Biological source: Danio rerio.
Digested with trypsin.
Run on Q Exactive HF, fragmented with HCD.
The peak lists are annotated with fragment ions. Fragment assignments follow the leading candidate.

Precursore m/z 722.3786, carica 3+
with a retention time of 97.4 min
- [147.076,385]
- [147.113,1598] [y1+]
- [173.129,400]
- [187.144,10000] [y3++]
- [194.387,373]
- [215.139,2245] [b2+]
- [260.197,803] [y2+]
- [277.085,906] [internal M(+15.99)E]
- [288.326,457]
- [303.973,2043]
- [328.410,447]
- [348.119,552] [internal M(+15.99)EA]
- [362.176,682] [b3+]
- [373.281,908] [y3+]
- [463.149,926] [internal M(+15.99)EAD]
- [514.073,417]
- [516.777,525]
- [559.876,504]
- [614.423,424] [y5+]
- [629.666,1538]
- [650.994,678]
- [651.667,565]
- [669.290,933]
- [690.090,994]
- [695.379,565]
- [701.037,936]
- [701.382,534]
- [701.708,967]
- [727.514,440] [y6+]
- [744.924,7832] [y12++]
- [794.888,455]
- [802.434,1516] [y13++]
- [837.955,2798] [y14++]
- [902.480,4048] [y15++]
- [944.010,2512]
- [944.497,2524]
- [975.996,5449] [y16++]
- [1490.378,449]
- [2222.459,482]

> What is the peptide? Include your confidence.
TLM(+15.99)EADPDRYTELLQLIK 99%

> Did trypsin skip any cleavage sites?
Yes; the enzyme missed 1, after R9.

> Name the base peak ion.
m/z 187.144 is identified as y3++, representing the last 3 residues (LIK), charge 2+.

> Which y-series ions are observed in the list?
y1, y2, y3, y5, y6, y12, y13, y14, y15 and y16.

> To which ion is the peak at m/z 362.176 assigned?
mz=362.176; ion=b3+; description=the first 3 residues (TLM), charge 1+